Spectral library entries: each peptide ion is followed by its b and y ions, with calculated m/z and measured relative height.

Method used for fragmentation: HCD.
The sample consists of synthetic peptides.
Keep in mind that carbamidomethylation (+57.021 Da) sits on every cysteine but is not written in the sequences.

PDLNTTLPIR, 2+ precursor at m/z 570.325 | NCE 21
175.119	16	y1
213.087	84	b2
288.203	2	y2
326.171	54	b3
385.256	100	y3
440.214	46	b4
464.285	3	y8²⁺
498.340	40	y4
541.262	28	b5
599.388	76	y5
642.309	17	b6
700.435	64	y6
755.393	36	b7
814.478	85	y7
927.562	74	y8
965.530	12	b9
1042.589	32	y9

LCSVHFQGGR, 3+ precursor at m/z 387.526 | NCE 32
175.119	15	y1
232.140	2	y2
274.122	4	b2
282.648	1	y5²⁺
289.162	23	y3
299.144	1	b5²⁺
351.178	91	y6²⁺
361.154	1	b3
400.712	9	y7²⁺
417.220	43	y4
444.228	15	y8²⁺
524.243	25	y9²⁺
564.289	100	y5
597.281	1	b5
701.348	51	y6
800.416	10	y7
887.448	3	y8

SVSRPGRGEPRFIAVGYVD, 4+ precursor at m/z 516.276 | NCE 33
134.045	31	y1
187.108	1	b2
233.113	8	y2
370.712	1	b7²⁺
393.883	1	b11³⁺
430.241	1	b4
442.906	1	b12³⁺
463.744	6	b9²⁺
480.600	1	b13³⁺
504.279	7	b14³⁺
537.302	7	b15³⁺
556.309	89	b16³⁺
590.321	1	b11²⁺
610.664	100	b17³⁺
625.999	9	y17³⁺
643.687	11	b18³⁺
659.022	2	y18³⁺
755.916	1	b14²⁺
797.438	1	b8
833.960	29	b16²⁺
915.492	10	b17²⁺

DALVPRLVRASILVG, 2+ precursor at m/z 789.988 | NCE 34
175.108	5	y2
187.071	11	b2
288.192	2	y3
300.155	30	b3
399.224	6	b4
510.819	4	b9²⁺
546.338	2	b10²⁺
589.854	3	b11²⁺
590.880	15	y11²⁺
640.414	3	y12²⁺
646.396	7	b12²⁺
696.956	3	y13²⁺
702.938	13	b13²⁺
732.475	100	y14²⁺
752.472	16	b14²⁺
927.599	3	y9
1180.752	3	y11

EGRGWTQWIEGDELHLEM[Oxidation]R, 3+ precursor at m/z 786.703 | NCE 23
175.119	13	y1
322.154	64	y2
351.174	70	y5²⁺
407.716	46	y6²⁺
451.197	53	y3
472.237	48	y7²⁺
501.233	70	b8²⁺
557.775	35	b9²⁺
558.261	84	y9²⁺
564.281	67	y4
586.273	7	b5
622.296	49	b10²⁺
622.782	53	y10²⁺
679.324	24	y11²⁺
687.321	8	b6
701.340	96	y5
708.321	12	b12²⁺
772.364	72	y12²⁺
772.842	91	b13²⁺
814.424	43	y6
815.379	81	b7
829.384	28	b14²⁺
897.913	77	b15²⁺
954.455	59	b16²⁺
1001.459	53	b8
1018.977	100	b17²⁺
1092.494	23	b18²⁺
1114.543	29	b9
1115.515	65	y9
1243.585	25	b10
1244.558	61	y10

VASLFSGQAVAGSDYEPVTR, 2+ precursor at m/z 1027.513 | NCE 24
175.119	7	y1
258.145	10	b3
276.167	13	y2
472.288	56	y4
518.297	10	b5
601.330	10	y5
764.394	13	y6
790.409	17	b8
861.446	24	b9
879.421	10	y7
960.515	19	b10
966.453	13	y8
1023.474	63	y9
1031.552	15	b11
1088.573	5	b12
1094.511	100	y10
1193.580	45	y11
1264.617	49	y12
1392.675	10	y13
1449.697	30	y14
1536.729	36	y15
1582.738	8	b16
1683.797	13	y16

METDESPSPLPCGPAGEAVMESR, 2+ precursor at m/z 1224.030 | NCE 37
175.119	29	y1
261.090	12	b2
262.151	20	y2
477.165	5	b4
522.234	12	y4
621.302	5	y5
680.803	10	y13²⁺
692.340	17	y6
821.382	5	y7
878.404	12	y8
949.441	4	y9
1046.494	39	y10
1103.515	27	y11
1263.546	53	y12
1360.598	100	y13
1473.682	36	y14
1570.735	26	y15
1657.767	4	y16
1754.820	12	y17
1841.852	6	y18

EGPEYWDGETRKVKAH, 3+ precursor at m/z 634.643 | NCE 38
156.077	100	y1
187.071	3	b2
284.124	7	b3
355.209	8	y3
413.167	1	b4
420.264	6	y7²⁺
454.277	2	y4
484.785	1	y8²⁺
513.296	16	y9²⁺
570.810	11	y10²⁺
576.230	1	b5
582.372	1	y5
663.849	14	y11²⁺
738.473	1	y6
745.381	8	y12²⁺
809.902	3	y13²⁺
839.521	3	y7
858.429	1	y14²⁺
1025.585	4	y9
1140.612	6	y10
1326.691	1	y11
1489.755	1	y12

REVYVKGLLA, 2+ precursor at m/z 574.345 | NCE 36
203.139	33	y2
286.151	5	b2
316.223	1	y3
385.219	13	b3
388.227	3	b6²⁺
416.737	71	b7²⁺
473.279	43	b8²⁺
501.340	7	y5
529.821	6	b9²⁺
548.283	43	b4
600.408	1	y6
647.351	100	b5
763.471	1	y7
775.446	62	b6
832.468	33	b7
945.552	19	b8

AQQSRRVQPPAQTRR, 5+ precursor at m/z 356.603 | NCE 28
175.119	31	y1
200.103	12	b2
216.638	2	y3²⁺
275.828	9	y7³⁺
276.160	4	b7³⁺
280.667	4	y4²⁺
316.185	20	y5²⁺
318.846	7	b8³⁺
364.712	83	y6²⁺
403.571	10	y10³⁺
413.238	100	y7²⁺
413.736	41	b7²⁺
432.268	8	y3
477.267	8	y8²⁺
477.765	35	b8²⁺
526.802	10	y9²⁺
527.301	6	y13³⁺
560.326	3	y4
574.818	14	b10²⁺
610.336	4	b11²⁺